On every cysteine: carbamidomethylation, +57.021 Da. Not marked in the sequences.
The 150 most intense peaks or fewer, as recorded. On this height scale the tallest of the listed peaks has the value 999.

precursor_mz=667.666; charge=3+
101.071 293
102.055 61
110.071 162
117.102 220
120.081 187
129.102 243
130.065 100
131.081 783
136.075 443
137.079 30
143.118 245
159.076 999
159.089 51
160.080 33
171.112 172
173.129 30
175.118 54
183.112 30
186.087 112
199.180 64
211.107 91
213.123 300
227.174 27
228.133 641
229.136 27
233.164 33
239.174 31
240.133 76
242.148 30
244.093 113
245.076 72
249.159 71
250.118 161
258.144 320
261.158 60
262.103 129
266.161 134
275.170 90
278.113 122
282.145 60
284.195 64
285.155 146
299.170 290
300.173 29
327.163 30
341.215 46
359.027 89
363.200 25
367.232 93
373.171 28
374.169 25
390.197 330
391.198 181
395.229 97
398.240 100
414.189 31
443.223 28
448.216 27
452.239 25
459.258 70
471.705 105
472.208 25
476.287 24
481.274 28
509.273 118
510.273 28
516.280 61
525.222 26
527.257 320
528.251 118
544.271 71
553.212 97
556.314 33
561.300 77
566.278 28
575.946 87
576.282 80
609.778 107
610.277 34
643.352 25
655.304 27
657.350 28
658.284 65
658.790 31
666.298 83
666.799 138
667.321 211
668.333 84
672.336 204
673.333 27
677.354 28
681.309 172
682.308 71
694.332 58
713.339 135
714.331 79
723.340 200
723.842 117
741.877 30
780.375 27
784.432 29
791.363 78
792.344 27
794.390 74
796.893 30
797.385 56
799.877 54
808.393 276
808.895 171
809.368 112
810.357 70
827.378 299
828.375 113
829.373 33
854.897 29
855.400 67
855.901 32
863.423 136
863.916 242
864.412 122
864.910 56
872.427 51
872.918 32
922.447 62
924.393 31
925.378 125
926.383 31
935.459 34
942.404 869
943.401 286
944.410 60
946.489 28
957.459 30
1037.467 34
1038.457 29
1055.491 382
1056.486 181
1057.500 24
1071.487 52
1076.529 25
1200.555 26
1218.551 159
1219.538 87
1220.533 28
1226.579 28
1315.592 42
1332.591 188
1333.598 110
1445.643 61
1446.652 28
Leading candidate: SAVQGLLNYIN[Deamidated]NWHKQD
Match probability: 99%
Other contenders: n/a
Intensity explained: 72%
Bond coverage: 14 of 16
Protein: Izumo sperm-egg fusion protein 4 (IZUMO4, Q1ZYL8)
Location: 165-181
Species: Homo sapiens
Stretches of unproven order: S1-A2, Q16-D17
Labelled peaks:
159.076,b(2)
942.404,y(7)
131.081,a(2)
228.133,VQ internal
136.075,Imm-Y
1055.491,y(8)
390.197,y(3)
258.144,b(3)
527.257,y(4)
827.378,y(6)
101.071,Imm-Q
299.170,AVQ internal
943.401,y(7)+i
808.393,y(13)^2
143.118,AV-CO internal
863.916,y(14)-NH3^2
723.340,y(11)^2
1332.591,y(10)
1056.486,y(8)+i
391.198,LNY internal
171.112,AV internal
808.895,y(13)^2+i
110.071,Imm-H
250.118,NY-CO internal
1218.551,y(9)
285.155,VQG internal
863.423,y(14)-H2O^2
713.339,y(5)
266.161,HK internal
262.103,y(2)
925.378,y(7)-NH3
864.412,y(14)-NH3^2+i
278.113,NY internal
528.251,y(8)^2
723.842,y(11)^2+i
828.375,y(6)+i
244.093,y(2)-H2O
186.087,QG internal
809.368,y(6)-H2O
1333.598,y(10)+i
609.778,y(9)^2
471.705,y(7)^2
398.240,VQGL internal
553.212,N[Deamidated]NWH internal
714.331,y(11)-H2O^2
240.133,b(3)-H2O
245.076,y(2)-NH3
810.357,y(6)-NH3
658.284,y(10)-NH3^2
284.195,GLL internal
199.180,LL-CO internal
944.410,y(7)+2i
864.910,y(14)-NH3^2+2i
797.385,b(14)-H2O^2
799.877,y(13)-NH3^2
159.089,Imm-W
872.427,y(14)^2
341.215,LLN internal
1037.467,y(8)-H2O
610.277,y(9)^2+i
556.314,b(6)
160.080,b(2)+i
829.373,y(6)+2i
658.790,y(10)-NH3^2+i
924.393,y(7)-H2O
414.189,y(6)^2
926.383,y(7)-NH3+i
137.079,Imm-Y+i
1038.457,y(8)-NH3
300.173,AVQ internal+i
443.223,b(5)
373.171,y(3)-NH3
566.278,NWHK internal
946.489,b(9)
227.174,LL internal
229.136,VQ internal+i
452.239,WHK internal
472.208,y(7)^2+i

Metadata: This sample is of Homo sapiens origin. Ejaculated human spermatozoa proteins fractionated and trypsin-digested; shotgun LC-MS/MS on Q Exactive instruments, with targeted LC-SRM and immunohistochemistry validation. Sample conditions: material: ejaculated spermatozoa. Peptides were fragmented with HCD.